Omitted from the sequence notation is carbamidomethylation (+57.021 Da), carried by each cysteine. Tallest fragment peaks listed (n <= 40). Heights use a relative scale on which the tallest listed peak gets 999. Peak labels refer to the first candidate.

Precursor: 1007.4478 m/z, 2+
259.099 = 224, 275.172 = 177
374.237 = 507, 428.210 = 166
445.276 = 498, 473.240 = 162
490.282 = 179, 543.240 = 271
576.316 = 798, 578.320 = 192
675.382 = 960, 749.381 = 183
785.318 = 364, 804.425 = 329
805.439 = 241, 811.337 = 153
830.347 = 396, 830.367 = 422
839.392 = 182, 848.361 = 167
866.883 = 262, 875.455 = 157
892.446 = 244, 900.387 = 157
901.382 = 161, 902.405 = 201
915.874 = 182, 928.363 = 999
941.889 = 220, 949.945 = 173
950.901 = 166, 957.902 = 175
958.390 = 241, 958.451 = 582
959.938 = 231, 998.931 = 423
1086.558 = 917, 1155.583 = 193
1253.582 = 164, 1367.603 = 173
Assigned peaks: {"275.172": "y2 +QK", "374.237": "y3 +V", "445.276": "y4 +A", "576.316": "y5 +M", "675.382": "y6 +V", "804.425": "y7 +E", "875.455": "y8 +A", "1086.558": "y10 +PN", "1253.582": "y11 +S(ph)", "1367.603": "y12 +N", "900.387": "y17²⁺", "950.901": "y18²⁺ +T", "473.240": "b5", "1155.583": "y11-H3PO4", "848.361": "y16-NH3²⁺", "941.889": "y18-H2O²⁺", "543.240": "b6-NH3", "830.367": "b9-H3PO4", "958.451": "precursor-H3PO4²⁺", "998.931": "precursor-NH3²⁺"}
Best match: ITSGNSSNS(ph)PNAEVMAVQK (confident, 98%)
Monoisotopic mass: 2012.8874 Da; Precursor mass error: -3.2 ppm; Share of listed intensity explained: 59%; Taxon: Homo sapiens; Precursor neutral mass: 2012.881 Da; Order taken from the database: S3-N5, P10-N11, Q18-K19

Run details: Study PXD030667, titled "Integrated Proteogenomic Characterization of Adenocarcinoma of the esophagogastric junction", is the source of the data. Organism of origin: Homo sapiens. Enzyme used for proteolysis: trypsin. Instrument | autoflex.